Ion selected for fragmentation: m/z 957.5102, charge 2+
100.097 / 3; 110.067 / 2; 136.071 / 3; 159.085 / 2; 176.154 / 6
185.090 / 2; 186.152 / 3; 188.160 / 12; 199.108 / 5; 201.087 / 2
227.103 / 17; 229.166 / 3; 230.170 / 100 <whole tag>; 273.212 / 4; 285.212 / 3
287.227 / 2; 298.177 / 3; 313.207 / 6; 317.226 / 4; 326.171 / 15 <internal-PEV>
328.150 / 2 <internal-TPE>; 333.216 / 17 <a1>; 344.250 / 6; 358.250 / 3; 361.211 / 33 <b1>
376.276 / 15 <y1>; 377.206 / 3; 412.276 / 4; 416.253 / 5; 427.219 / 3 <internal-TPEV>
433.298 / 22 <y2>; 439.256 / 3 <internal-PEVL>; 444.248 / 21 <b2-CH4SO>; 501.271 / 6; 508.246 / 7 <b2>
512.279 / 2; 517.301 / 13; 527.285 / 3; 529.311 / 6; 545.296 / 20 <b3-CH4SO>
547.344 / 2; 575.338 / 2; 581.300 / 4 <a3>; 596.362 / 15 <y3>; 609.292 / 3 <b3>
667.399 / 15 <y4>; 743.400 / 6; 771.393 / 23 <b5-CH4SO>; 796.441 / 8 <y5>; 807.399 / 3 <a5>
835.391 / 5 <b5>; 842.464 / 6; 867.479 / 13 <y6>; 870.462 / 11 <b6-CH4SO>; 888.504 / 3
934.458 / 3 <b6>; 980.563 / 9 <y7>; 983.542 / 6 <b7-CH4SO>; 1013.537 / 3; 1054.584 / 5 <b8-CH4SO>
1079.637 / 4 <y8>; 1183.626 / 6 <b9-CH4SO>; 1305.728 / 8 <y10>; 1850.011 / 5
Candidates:
  (tmt)-MM(ox)TPEVLAEAYGK(tmt): 70%
  (tmt)-M(ox)MTPEVLAEAYGK(tmt): 30%
The site of the modification is ambiguous.
Protein's organism: Homo sapiens

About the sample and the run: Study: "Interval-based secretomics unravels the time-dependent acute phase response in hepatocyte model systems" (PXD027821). The sample was taken from Homo sapiens. Recorded for this sample: material: secretome (cell culture supernatant). Proteins were digested with trypsin. Which instrument? Q Exactive.